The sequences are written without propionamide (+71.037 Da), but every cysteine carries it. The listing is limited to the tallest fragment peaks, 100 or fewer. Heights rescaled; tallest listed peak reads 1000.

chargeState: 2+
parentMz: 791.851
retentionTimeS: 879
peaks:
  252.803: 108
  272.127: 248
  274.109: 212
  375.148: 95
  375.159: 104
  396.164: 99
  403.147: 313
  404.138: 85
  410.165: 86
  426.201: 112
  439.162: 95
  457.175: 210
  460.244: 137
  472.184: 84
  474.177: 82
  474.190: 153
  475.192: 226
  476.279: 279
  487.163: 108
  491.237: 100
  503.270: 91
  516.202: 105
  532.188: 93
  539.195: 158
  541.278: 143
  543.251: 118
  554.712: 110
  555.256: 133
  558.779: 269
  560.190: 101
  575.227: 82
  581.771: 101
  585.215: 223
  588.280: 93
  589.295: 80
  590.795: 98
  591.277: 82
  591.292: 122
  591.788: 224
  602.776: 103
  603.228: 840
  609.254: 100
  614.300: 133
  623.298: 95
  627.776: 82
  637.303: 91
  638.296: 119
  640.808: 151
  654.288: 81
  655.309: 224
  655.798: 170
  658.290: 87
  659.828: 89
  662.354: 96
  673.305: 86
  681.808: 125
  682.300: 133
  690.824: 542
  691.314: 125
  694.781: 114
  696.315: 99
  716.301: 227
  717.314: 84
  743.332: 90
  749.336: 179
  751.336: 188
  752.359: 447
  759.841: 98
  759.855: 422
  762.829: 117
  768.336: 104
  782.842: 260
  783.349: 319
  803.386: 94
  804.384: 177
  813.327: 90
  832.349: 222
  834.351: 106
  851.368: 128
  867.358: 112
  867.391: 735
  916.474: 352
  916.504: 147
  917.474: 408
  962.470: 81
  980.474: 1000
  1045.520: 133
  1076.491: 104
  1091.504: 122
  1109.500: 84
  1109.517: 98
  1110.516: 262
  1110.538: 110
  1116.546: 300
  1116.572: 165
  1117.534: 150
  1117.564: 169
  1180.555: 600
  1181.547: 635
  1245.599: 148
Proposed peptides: {"SDAEAEIDM[Oxidation]ENSKK": "confident, 99%"}
Modifications: oxidation on M9 | Calculated mass: 1581.6828 Da | Backbone bonds with an ion: 8 of 13 | Taxon: Homo sapiens
Interpreted peaks: y4 at 476.279; y6 at 752.359; y7 at 867.391; y8 at 980.474; y9 at 1109.517; y9^2 at 555.256; y10 at 1180.555; y11^2 at 655.309; y12^2 at 690.824; b4 at 403.147; b5 at 474.177; b6 at 603.228; b7 at 716.301; y7-CH4SO at 803.386; y8-CH4SO at 916.474; y8-H2O at 962.470; y9-CH4SO at 1045.520; y9-H2O at 1091.504; y10-H2O^2 at 581.771; y11-CH4SO at 1245.599; y12-H2O^2 at 681.808; y12-NH3^2 at 682.300; b6-H2O at 585.215; b8-H2O at 813.327; precursor-CH4SO^2 at 759.855; precursor-H2O^2 at 782.842; precursor-NH3^2 at 783.349; int(AEA) at 272.127; y8-CH4SO+i at 917.474

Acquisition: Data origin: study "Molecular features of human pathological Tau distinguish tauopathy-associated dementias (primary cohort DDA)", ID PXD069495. Species of origin: Homo sapiens. Conditions of this sample: material: cerebral cortex; clinical group: Alzheimer disease; extract: sarkosyl-insoluble fraction. The peptides come from proteins digested with trypsin. Data were collected on timsTOF Pro.